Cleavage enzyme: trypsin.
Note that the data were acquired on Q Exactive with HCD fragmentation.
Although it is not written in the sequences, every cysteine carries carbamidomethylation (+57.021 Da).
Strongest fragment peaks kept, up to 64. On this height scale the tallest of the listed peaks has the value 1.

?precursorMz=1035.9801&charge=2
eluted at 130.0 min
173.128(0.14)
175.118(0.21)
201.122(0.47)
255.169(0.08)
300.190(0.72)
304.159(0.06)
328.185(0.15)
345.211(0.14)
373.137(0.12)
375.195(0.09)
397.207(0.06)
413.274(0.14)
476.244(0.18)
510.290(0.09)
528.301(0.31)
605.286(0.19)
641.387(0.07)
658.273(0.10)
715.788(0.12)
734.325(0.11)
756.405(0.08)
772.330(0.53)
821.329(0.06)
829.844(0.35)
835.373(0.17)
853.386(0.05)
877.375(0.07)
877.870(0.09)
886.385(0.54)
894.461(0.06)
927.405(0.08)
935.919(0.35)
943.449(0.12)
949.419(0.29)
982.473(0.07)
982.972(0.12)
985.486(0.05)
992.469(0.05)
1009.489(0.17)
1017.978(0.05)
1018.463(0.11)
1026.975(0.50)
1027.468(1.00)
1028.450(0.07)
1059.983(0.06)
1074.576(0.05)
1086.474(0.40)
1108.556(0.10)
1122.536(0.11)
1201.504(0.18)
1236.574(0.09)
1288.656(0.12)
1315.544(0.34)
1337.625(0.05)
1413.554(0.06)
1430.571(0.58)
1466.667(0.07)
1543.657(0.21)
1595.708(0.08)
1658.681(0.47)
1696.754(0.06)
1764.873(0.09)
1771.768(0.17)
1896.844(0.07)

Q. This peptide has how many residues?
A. 18 amino acid residues.

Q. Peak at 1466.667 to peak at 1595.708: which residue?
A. A difference of 129.041 is observed; it matches glutamate (E), residue mass 129.043.

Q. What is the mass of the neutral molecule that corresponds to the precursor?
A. From (m/z − 1.00728) × 2 we get 2069.946 Da.

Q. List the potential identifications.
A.
1. SLVIDIDNDHNTEETAER - 99%

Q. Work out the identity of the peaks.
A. y1 = 175.118; y2 = 304.159; y3 = 375.195; y4 = 476.244; y5 = 605.286; y6 = 734.325; y7 = 835.373; y8 = 949.419; y9 = 1086.474; y10 = 1201.504; y11 = 1315.544; y11++ = 658.273; y12 = 1430.571; y12++ = 715.788; y13 = 1543.657; y13++ = 772.330; y14 = 1658.681; y14++ = 829.844; y15 = 1771.768; y15++ = 886.385; y16++ = 935.919; y17++ = 992.469; b2 = 201.122; b3 = 300.190; b4 = 413.274; b5 = 528.301; b6 = 641.387; b7 = 756.405; b9 = 985.486; b10 = 1122.536; b11 = 1236.574; b12 = 1337.625; b13 = 1466.667; b14 = 1595.708; b15 = 1696.754; b17 = 1896.844; y12-NH3 = 1413.554; y14-NH3++ = 821.329; y15-H2O++ = 877.375; y15-NH3++ = 877.870; y16-NH3++ = 927.405; b5-H2O = 510.290; a2 = 173.128; precursor-H2O++ = 1026.975; precursor-NH3++ = 1027.468; int. VID = 328.185

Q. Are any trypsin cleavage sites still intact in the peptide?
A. No site was missed.

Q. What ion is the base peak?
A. m/z 1027.468 represents precursor-NH3++, namely the whole peptide after loss of ammonia.

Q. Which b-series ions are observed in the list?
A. b2, b3, b4, b5, b6, b7, b9, b10, b11, b12, b13, b14, b15 and b17.

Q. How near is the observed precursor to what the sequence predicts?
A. Compared with the calculated m/z (1035.9824), the error amounts to -2.2 ppm.